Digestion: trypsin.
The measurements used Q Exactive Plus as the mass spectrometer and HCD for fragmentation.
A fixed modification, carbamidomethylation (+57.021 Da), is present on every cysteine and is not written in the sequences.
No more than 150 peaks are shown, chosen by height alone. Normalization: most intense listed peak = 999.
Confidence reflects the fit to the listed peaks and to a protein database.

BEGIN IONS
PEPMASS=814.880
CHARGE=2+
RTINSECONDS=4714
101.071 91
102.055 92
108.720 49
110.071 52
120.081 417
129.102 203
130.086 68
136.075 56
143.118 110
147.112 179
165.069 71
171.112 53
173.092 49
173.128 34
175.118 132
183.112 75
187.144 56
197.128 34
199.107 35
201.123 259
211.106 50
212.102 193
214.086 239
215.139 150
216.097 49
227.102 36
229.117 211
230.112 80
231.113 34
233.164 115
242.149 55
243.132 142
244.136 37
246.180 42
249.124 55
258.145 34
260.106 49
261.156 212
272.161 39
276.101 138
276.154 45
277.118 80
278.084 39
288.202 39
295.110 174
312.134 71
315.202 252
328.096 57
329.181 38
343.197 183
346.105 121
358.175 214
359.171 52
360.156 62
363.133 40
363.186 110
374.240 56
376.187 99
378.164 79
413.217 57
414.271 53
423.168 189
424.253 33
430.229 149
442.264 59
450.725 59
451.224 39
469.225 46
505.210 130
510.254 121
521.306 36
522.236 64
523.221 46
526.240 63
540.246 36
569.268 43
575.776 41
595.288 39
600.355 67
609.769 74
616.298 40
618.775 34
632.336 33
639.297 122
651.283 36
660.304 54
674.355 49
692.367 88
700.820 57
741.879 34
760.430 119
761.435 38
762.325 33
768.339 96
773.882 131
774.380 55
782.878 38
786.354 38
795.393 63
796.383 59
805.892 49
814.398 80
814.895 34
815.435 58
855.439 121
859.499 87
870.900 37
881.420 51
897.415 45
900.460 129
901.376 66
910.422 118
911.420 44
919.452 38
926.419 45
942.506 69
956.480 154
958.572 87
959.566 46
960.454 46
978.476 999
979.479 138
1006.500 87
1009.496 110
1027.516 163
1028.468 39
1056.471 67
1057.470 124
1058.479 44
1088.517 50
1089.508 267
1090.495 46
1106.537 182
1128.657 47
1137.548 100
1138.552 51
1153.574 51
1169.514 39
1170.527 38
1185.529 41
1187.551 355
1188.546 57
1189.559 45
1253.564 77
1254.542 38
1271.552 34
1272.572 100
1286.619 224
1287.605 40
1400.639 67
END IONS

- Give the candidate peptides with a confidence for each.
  {"EVFM(ox)QPLEEFSEK": 0.99}

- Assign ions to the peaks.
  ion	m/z
y1	147.112
y2	276.154
y3	363.186
y4	510.254
y5	639.297
y6	768.339
y7	881.420
y8	978.476
y9	1106.537
y10	1253.564
y11	1400.639
y11 2+	700.820
b2	229.117
b3	376.187
b4	523.221
b5	651.283
y1-H2O	129.102
y1-NH3	130.086
y2-H2O	258.145
y9-H2O	1088.517
y9-NH3	1089.508
y10-NH3 2+	618.775
b2-H2O	211.106
b3-H2O	358.175
b4-H2O	505.210
a1	102.055
a2	201.123
prec-CH4SO 2+	782.878
internal-FM(ox)Q	423.168
internal-PLEE	469.225
internal-VFM(ox)Q	522.236
internal-PLEEF	616.298
imm. Q	101.071
imm. F	120.081
y8 iso1	979.479
Looks chimeric with: FETIQVDYASGELR/2 at m/z 814.40, with y1 175.118, b2 277.118, y2 288.202, b3 378.164, y6 632.336, y7 795.393, y8 910.422, y9 1009.496, y10 1137.548